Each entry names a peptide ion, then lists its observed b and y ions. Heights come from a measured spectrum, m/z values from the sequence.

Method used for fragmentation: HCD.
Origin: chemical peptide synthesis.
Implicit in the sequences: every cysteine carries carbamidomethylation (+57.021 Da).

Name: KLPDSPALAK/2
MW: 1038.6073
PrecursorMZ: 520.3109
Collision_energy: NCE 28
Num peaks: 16
147.113 59 y1
218.150 45 y2
242.186 169 b2
331.234 11 y3
339.239 5 b3
399.721 313 y8^2
454.266 17 b4
456.263 43 y9^2
499.324 42 y5
586.356 98 y6
701.383 43 y7
709.388 24 b7
798.436 999 y8
822.472 37 b8
893.509 37 b9
911.520 118 y9

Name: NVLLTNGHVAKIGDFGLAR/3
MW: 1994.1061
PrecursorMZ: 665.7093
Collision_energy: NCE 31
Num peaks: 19
175.119 179 y1
214.119 637 b2
327.203 363 b3
416.262 37 y4
524.301 26 y10^2
563.330 345 y5
642.365 87 y12^2
670.875 134 y13^2
727.897 146 y14^2
735.378 323 y7
778.421 511 y15^2
834.963 765 y16^2
848.462 254 y8
849.458 161 b8
891.505 999 y17^2
976.557 108 y9
1047.595 289 y10
1146.663 156 y11
1147.658 88 b11

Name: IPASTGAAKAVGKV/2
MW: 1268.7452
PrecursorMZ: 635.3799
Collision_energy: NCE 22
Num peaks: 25
211.144 67 b2
246.181 24 y2
282.181 56 b3
303.203 141 y3
369.213 65 b4
402.271 53 y4
470.261 71 b5
473.308 57 y5
494.793 27 y11^2
530.311 90 y12^2
576.840 999 b13^2
578.838 892 y13^2
601.403 40 y6
669.357 23 b8
672.440 46 y7
743.477 25 y8
797.452 35 b9
800.499 102 y9
868.489 31 b10
901.547 58 y10
967.557 105 b11
988.579 81 y11
1024.579 47 b12
1059.616 95 y12
1156.668 24 y13

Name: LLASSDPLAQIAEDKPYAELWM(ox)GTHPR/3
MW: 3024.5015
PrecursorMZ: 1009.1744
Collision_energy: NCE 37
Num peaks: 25
175.119 145 y1
227.175 999 b2
272.172 270 y2
298.213 210 b3
385.245 27 b4
409.231 142 y3
510.278 47 y4
567.300 208 y5
587.304 37 b6
714.335 102 y6
737.351 74 y12^2
801.398 65 y13^2
900.414 84 y7
923.433 33 y15^2
958.952 30 y16^2
1013.499 63 y8
1079.523 91 y18^2
1142.541 69 y9
1213.578 62 y10
1220.110 73 y21^2
1376.642 41 y11
1473.694 244 y12
1601.789 49 y13
1716.816 35 y14
1916.896 34 y16

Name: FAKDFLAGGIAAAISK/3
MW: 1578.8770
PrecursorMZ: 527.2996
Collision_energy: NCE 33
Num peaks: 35
147.113 81 y1
219.113 50 b2
234.145 290 y2
280.674 21 y6^2
305.155 10 b5^2
337.216 43 y7^2
347.229 141 y3
361.697 23 b6^2
365.727 5 y8^2
397.216 15 b7^2
418.266 200 y4
425.727 23 b8^2
429.756 5 y10^2
454.237 28 b9^2
462.235 85 b4
489.303 363 y5
510.779 6 b10^2
546.298 4 b11^2
560.340 999 y6
609.303 164 b5
617.335 12 b13^2
617.346 12 y13^2
673.424 84 y7
681.393 15 y14^2
716.912 8 y15^2
722.387 159 b6
730.446 120 y8
787.467 291 y9
793.424 58 b7
850.446 21 b8
858.504 118 y10
907.467 235 b9
1020.551 13 b10
1233.663 5 b13
1233.684 5 y13

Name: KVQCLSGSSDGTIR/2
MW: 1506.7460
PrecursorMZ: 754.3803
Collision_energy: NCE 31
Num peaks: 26
175.119 120 y1
228.171 80 b2
288.203 28 y2
356.229 127 b3
389.251 11 y3
446.272 496 y4
516.260 41 b4
561.299 40 y5
576.769 29 y11^2
629.344 110 b5
640.799 112 y12^2
648.331 108 y6
690.333 15 y13^2
716.376 60 b6
735.363 117 y7
773.397 13 b7
792.385 463 y8
860.429 15 b8
879.417 999 y9
992.501 438 y10
1062.488 157 b10
1152.531 557 y11
1220.558 21 b12
1280.590 344 y12
1333.642 10 b13
1379.658 189 y13

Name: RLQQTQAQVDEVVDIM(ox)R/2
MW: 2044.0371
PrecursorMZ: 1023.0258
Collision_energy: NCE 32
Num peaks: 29
175.119 614 y1
270.192 25 b2
322.154 31 y2
398.251 72 b3
435.238 875 y3
477.759 46 b8^2
526.310 60 b4
527.294 90 b9^2
550.265 46 y4
584.807 65 b10^2
627.357 85 b5
649.328 154 b11^2
649.334 154 y5
698.863 36 b12^2
748.397 99 b13^2
748.402 99 y6
755.416 110 b6
805.910 49 b14^2
826.453 117 b7
877.445 347 y7
954.512 161 b8
1053.580 166 b9
1168.607 999 b10
1290.636 29 y11
1297.650 247 b11
1396.718 108 b12
1495.786 131 b13
1610.813 943 b14
1723.897 52 b15

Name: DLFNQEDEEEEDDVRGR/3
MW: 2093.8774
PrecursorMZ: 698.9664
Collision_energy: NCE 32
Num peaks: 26
175.119 66 y1
229.118 529 b2
232.140 83 y2
244.159 158 y4^2
301.672 119 y5^2
359.186 53 y6^2
376.187 91 b3
388.242 17 y3
423.707 68 y7^2
487.310 303 y4
488.228 148 y8^2
490.230 39 b4
552.749 173 y9^2
602.337 165 y5
617.271 538 y10^2
618.288 126 b5
674.784 589 y11^2
717.364 33 y6
739.305 659 y12^2
803.335 411 y13^2
846.406 29 y7
860.356 999 y14^2
933.890 746 y15^2
975.449 29 y8
1104.492 27 y9
1233.534 18 y10

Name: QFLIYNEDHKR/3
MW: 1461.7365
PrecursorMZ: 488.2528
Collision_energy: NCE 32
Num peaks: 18
175.119 417 y1
220.640 314 y3^2
276.134 66 b2
278.154 74 y4^2
303.214 153 y2
342.675 43 y5^2
389.218 60 b3
399.696 311 y6^2
440.273 421 y3
481.228 999 y7^2
537.770 464 y8^2
555.300 298 y4
594.312 161 y9^2
667.846 15 y10^2
684.342 319 y5
798.385 439 y6
961.449 373 y7
1074.533 38 y8